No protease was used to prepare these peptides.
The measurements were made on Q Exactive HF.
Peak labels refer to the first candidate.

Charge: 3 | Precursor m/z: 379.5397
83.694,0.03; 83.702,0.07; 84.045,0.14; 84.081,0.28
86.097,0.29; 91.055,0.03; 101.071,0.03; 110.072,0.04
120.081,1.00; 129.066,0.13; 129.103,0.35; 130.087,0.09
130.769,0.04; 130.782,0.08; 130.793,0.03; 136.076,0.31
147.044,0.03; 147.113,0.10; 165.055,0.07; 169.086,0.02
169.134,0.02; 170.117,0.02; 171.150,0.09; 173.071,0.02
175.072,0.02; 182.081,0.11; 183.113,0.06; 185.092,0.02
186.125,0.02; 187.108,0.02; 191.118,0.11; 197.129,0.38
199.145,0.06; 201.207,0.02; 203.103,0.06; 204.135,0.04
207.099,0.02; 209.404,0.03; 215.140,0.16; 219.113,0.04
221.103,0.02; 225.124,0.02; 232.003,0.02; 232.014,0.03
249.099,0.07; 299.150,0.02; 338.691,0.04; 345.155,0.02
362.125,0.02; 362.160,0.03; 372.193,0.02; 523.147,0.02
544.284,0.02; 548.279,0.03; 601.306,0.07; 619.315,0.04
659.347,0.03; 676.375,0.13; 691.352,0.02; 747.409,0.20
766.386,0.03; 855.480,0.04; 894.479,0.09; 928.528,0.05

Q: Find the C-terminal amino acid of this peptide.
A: K, lysine.

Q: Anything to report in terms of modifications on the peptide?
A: No, there is none to report.

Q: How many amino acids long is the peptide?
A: Number of residues: 10.

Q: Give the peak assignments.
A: 147.113 is y1; 204.135 is y2; 676.375 is y6; 338.691 is y6++; 747.409 is y7; 894.479 is y8; 129.103 is y1-H2O; 130.087 is y1-NH3; 186.125 is y2-H2O; 187.108 is y2-NH3; 659.347 is y6-NH3; 225.124 is b2-H2O; 372.193 is b3-H2O; 215.140 is a2; 191.118 is internal FA-CO; 219.113 is internal FA; 84.045 is imm. E-H2O; 84.081 is imm. K-NH3; 86.097 is imm. L/I; 101.071 is imm. Q; 120.081 is imm. F

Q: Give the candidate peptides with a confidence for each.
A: EIFASRQTGK
Certainty: very high, 99%
Close rivals: none close